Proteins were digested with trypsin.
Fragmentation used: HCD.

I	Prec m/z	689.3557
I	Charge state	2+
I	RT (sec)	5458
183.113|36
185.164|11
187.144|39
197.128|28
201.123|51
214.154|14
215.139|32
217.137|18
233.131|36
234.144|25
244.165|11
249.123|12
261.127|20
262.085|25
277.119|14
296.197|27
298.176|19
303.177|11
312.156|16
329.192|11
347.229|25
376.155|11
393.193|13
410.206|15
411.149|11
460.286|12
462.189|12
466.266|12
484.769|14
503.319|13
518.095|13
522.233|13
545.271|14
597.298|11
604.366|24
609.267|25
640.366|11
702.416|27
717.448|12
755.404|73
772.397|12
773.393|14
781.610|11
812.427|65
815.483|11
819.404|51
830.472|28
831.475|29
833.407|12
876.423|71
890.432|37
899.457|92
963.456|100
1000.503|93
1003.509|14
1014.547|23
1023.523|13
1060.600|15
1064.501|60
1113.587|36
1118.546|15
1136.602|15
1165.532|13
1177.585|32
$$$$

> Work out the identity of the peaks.
393.193 y3 +AM[Oxidation]R; 522.233 y4 +E; 609.267 y5 +S; 819.404 y7 +PL; 410.206 y7^2+; 876.423 y8 +G; 963.456 y9 +S; 1064.501 y10 +T; 1177.585 y11 +L; 201.123 b2 +VT; 329.192 y3-64; 545.271 y5-64; 755.404 y7-64; 812.427 y8-64; 899.457 y9-64; 1000.503 y10-64; 1113.587 y11-64; 183.113 b2-18; 296.197 b3-18; 298.176 int PLS

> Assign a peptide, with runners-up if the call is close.
VTLTSGPLSEAM[Oxidation]R - 99%

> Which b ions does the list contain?
b2.

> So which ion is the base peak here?
Ion: y9. m/z: 963.456. Corresponds to the last 9 residues (SGPLSEAMR), charge 1+.

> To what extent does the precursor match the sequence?
Calculation gives m/z 689.3558, hence an error of -0.1 ppm.

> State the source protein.
PNPLA domain-containing protein (CT1556, Q8KC70), residues 158 to 170.